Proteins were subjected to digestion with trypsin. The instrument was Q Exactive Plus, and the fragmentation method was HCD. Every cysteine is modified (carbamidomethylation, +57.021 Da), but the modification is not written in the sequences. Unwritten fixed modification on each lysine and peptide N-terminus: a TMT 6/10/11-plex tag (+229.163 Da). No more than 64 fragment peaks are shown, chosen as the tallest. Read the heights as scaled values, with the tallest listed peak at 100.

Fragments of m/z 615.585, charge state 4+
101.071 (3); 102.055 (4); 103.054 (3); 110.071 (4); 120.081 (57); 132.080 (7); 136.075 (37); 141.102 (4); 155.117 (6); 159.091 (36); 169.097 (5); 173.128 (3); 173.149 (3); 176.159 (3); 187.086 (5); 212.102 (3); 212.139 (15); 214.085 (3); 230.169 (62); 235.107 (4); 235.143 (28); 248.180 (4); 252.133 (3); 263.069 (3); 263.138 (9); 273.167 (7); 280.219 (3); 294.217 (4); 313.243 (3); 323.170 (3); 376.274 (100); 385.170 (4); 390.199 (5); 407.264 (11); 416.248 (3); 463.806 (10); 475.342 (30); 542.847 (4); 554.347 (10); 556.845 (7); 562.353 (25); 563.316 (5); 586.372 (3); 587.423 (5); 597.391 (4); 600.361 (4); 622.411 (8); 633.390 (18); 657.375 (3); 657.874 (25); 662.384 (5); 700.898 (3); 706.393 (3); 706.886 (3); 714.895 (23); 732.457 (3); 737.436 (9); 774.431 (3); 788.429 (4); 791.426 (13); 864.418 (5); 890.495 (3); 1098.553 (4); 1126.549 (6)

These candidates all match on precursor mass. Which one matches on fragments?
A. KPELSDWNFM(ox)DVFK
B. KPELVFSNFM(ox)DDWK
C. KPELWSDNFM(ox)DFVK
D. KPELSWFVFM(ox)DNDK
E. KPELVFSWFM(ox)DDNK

Answer: C (KPELWSDNFM(ox)DFVK). Matched b and y ions by option: 10 for A, 6 for B, 13 for C, 6 for D and 5 for E.

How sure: 99%
Assignments: 102.055 immonium E, 120.081 immonium F, 159.091 immonium W, 230.169 whole tag, 263.069 M(ox)D internal, 294.217 b1(2+), 376.274 y1, 407.264 b3(2+), 463.806 b4(2+), 475.342 y2, 556.845 b5(2+), 587.423 b1, 600.361 b6(2+), 622.411 y3, 657.874 b7(2+), 714.895 b8(2+), 737.436 y4, 788.429 b9(2+)